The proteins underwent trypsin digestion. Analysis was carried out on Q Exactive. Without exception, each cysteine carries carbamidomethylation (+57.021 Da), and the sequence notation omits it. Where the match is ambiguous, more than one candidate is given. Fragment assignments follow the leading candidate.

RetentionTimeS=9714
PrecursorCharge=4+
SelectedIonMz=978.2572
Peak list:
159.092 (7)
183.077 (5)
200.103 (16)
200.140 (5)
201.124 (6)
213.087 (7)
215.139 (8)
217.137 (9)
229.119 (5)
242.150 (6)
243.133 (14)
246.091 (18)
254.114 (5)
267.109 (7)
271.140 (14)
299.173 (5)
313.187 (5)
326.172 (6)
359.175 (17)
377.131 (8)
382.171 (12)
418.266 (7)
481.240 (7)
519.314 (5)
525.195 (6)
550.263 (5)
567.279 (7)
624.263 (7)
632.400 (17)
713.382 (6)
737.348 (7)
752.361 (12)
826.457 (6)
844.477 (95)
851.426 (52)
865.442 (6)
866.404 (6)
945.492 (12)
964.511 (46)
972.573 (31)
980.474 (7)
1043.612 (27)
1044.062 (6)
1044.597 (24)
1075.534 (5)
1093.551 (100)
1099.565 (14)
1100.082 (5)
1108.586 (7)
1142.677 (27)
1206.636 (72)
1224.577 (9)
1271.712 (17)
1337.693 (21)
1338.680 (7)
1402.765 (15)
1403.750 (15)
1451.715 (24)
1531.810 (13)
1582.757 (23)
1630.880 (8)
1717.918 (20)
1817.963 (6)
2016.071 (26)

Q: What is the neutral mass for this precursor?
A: In daltons, 3909.000, from (m/z − 1.00728) × 4.

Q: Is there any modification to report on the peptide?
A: No modification to report.

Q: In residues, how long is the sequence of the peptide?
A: A total of 35 residues.

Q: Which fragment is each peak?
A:
200.103	int QA
200.140	int AK
201.124	y4-17^2
213.087	int PD
215.139	int LT
229.119	int EV
242.150	int IQ
243.133	int IE
246.091	int MN
267.109	int HE
271.140	int QAA
299.173	int AQV
313.187	int IQA
326.172	int PDL
359.175	int LMN
377.131	int MNM
418.266	y4
519.314	y5
525.195	int HEEE
632.400	y6
752.361	b6
844.477	y8
851.426	b7
964.511	b8
972.573	y9
1043.612	y10
1044.062	y20^2
1075.534	b9-18
1093.551	b9
1099.565	y21-17^2
1142.677	y11
1206.636	b10
1271.712	y12
1337.693	b11
1402.765	y13
1451.715	b12
1531.810	y14
1582.757	b13
1630.880	y15
1717.918	y16
2016.071	y19

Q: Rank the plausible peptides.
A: KVHEEEVIELMNMIQAAQVSVEMEVAKPDLTSALK
ID confidence: 99%

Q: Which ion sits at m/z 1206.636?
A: That's b10 at m/z 1206.636, in other words the first 10 residues (KVHEEEVIEL), charge 1+.

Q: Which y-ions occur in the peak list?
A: y4, y5, y6, y8, y9, y10, y11, y12, y13, y14, y15, y16, y19 and y20.

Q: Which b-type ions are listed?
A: b6, b7, b8, b9, b10, b11, b12 and b13.

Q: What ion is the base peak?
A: m/z 1093.551 corresponds to b9, i.e. the first 9 residues (KVHEEEVIE), charge 1+.